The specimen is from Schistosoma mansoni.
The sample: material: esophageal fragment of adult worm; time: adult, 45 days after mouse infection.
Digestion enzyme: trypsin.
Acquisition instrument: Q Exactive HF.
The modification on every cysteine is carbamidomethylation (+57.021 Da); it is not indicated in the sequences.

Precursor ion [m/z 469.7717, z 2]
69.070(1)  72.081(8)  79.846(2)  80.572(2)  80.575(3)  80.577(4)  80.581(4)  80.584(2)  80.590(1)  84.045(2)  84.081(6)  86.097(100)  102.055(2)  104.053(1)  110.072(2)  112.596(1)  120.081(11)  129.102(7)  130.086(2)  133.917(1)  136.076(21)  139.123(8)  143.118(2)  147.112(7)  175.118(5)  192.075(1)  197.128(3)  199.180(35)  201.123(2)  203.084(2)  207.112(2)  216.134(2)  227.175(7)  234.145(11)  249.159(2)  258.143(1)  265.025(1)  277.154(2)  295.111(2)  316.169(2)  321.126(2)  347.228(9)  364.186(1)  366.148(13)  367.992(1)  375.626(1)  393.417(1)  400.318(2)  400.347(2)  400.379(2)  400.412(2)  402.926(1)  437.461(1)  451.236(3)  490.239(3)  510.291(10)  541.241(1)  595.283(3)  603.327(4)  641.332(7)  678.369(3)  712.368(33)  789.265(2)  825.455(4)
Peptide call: LLAMYLSK (secure)
Molecular formula: C44H75N9O11S | Calculated mass: 937.5307 Da | Error: -1.9 ppm | Matched intensity: 74% | Bond coverage: 7 of 7 | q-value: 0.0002 | Protein: Coatomer subunit epsilon (G4VG55) | Taxon: Schistosoma mansoni | Observed mass: 937.529 Da
What each peak is: y1 147.112, y2 234.145, y3 347.228, y4 510.291, y5 641.332, y6 712.368, y7 825.455, b2 227.175, y1-H2O 129.102, y1-NH3 130.086, y2-H2O 216.134, a2 199.180, int. LS 201.123, int. AM 203.084, int. YL-CO 249.159, int. YL 277.154, int. MY 295.111, int. LAM 316.169, int. YLS 364.186, int. AMY 366.148, imm. K-NH3 84.081, imm. L/I 86.097, imm. M 104.053, imm. Y 136.076